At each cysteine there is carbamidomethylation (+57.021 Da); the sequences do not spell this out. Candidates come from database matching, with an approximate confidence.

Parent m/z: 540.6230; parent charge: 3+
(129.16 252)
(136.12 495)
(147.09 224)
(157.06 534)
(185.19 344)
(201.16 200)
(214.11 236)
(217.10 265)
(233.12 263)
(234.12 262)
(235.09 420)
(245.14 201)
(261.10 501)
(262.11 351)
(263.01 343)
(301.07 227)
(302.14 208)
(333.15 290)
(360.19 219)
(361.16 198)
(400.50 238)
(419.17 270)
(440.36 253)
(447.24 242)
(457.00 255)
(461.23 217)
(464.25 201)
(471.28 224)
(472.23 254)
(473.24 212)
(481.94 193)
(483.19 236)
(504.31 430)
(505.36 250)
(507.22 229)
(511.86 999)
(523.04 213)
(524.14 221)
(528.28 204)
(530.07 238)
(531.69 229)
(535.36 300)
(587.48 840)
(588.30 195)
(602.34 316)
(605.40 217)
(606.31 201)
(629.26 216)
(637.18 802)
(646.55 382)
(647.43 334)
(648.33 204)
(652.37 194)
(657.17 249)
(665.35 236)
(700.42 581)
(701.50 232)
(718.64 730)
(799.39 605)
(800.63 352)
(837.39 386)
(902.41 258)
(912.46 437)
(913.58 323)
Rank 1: SPYVNFLVARPDNK 99%
Elemental formula: C74H114N20O21
Theoretical neutral mass: 1618.8467 Da
Precursor mass error: +0.3 ppm
Precursor neutral mass: 1618.847 Da
Order not fixed by the main ion series: N5-F6, P11-D12
Assignments: 136.12 is immonium Y; 147.09 is y1; 157.06 is a2; 185.19 is b2; 261.10 is y2; 400.50 is y7(2+); 447.24 is b4; 457.00 is y8(2+); 461.23 is b8(2+); 473.24 is y4; 511.86 is y13(3+); 587.48 is y10(2+); 629.26 is y5; 637.18 is y11(2+); 700.42 is y6; 701.50 is y6 M+1; 718.64 is y12(2+); 799.39 is y7; 902.41 is b8-H2O; 912.46 is y8; 913.58 is y8 M+1

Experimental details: Digest: trypsin. Instrument: Orbitrap Fusion, HCD. Fragment tolerance: 0.5 m/z.